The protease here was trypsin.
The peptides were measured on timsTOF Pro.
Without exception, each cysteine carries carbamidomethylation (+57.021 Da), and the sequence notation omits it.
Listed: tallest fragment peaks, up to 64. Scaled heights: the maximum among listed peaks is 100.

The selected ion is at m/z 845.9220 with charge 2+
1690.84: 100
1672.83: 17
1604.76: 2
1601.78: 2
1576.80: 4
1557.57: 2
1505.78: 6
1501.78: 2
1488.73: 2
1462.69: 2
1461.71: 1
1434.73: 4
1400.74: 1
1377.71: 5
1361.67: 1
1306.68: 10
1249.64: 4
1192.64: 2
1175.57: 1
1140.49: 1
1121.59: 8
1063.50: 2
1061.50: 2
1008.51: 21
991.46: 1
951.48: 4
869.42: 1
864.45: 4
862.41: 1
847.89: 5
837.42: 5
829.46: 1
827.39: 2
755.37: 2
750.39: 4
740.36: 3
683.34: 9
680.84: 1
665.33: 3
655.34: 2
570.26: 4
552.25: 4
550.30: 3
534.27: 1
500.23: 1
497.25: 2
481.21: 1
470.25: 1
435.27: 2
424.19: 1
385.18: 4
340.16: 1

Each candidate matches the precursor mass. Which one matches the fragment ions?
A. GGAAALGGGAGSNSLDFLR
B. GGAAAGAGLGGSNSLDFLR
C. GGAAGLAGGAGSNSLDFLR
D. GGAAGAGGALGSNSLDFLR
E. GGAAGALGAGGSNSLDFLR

D fits best. Matched fragment ions of the b and y series: 11 for A, 13 for B, 12 for C, 18 for D and 14 for E.

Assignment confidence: 99%
Explained peaks: prec at 1690.84, y9 at 1008.51, y13 at 1306.68, b10 at 683.34, y10 at 1121.59, y16 at 1505.78, y14 at 1377.71, prec-NH3(2+) at 837.42, b9-H2O at 552.25, b9 at 570.26, y17 at 1576.80, y12 at 1249.64, y15 at 1434.73, b6 at 385.18, y8 at 951.48, y7 at 864.45, b11 at 740.36, y4 at 550.30, b10-H2O at 665.33, y11 at 1192.64, a10 at 655.34, y3 at 435.27, b12 at 827.39, y16-NH3 at 1488.73, y14-NH3(2+) at 680.84, b8-H2O at 481.21, y9-NH3 at 991.46, b7-H2O at 424.19